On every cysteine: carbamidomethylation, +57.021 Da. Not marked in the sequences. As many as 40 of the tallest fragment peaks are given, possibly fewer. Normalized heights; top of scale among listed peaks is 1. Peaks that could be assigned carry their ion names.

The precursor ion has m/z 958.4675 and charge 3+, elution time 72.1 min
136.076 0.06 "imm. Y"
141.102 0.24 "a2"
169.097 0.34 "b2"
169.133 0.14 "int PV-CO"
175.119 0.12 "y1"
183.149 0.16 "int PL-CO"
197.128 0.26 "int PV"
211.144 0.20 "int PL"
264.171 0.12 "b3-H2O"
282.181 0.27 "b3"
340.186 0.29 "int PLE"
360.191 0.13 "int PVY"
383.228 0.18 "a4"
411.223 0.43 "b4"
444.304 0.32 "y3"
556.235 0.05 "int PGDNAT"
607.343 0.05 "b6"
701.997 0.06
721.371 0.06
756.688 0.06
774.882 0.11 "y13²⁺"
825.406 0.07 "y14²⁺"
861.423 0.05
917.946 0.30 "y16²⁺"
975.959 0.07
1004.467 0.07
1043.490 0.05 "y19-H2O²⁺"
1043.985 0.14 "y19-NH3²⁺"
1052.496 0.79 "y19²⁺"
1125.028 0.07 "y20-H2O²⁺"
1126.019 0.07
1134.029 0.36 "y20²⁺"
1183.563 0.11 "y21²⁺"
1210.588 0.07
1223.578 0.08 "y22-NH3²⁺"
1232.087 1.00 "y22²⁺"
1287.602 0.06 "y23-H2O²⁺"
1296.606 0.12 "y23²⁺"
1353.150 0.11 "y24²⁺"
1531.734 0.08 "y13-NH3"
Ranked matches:
#1 APLEPVYPGDNATPEQMAQYAADLRR (prob. 90%)
PTMs: none
Calculated mass: 2872.3814 Da
Precursor error: -0.3 ppm
Explained intensity: 93%
Protein match: Pancreatic polypeptide prohormone (PPY, P01298)
Taxon: Homo sapiens
Stretches of unproven order: A1-P2, P8-D10, N11-A12, P14-D23, L24-R25

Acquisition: The biological material was derived from Homo sapiens. The sample: clinical group: histologically normal; time: adult; material: pancreas; extract: basic reversed-phase peptide fractionation; method: basic reversed-phase fractionation, LTQ Orbitrap Elite; fraction: 10. These are HCD spectra.